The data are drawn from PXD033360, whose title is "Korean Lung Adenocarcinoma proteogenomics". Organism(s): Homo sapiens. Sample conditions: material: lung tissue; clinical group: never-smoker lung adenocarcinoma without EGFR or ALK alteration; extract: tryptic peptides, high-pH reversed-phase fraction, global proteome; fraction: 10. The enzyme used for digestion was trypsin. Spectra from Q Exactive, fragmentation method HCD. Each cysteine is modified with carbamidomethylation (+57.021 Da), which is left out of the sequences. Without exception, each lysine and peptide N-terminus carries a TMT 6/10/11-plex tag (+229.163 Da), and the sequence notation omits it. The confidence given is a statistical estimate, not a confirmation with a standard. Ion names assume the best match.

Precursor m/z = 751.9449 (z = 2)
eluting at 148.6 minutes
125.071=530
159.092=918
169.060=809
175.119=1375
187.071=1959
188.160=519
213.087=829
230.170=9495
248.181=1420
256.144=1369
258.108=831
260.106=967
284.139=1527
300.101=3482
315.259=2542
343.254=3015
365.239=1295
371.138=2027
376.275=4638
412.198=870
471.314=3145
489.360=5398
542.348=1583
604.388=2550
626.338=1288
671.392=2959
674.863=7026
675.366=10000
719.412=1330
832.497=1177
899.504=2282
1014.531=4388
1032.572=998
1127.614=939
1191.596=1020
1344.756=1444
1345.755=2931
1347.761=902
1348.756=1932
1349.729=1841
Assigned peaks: {"376.275": "y1+ +K", "489.360": "y2+ +I", "604.388": "y3+ +N[Deamidated]", "719.412": "y4+ +D", "832.497": "y5+ +I", "1032.572": "y7+ +AE", "343.254": "b1+ +L", "471.314": "b2+ +Q", "542.348": "b3+ +A", "671.392": "b4+ +E", "899.504": "b6+ +ID", "1014.531": "b7+ +N[Deamidated]", "1127.614": "b8+ +I", "315.259": "a1+", "230.170": "tag ion"}
Call: LQAEIDN[Deamidated]IK - firm, 99%
Modified residues: deamidation on N7; Chemical formula: C61[13C]8H117N13[15N]2O21; Intensity explained: 49%; From protein: Keratin, type II cytoskeletal 7 (KRT7, P08729); Protein positions: 318-326; Taxon: Homo sapiens; Order taken from the database: none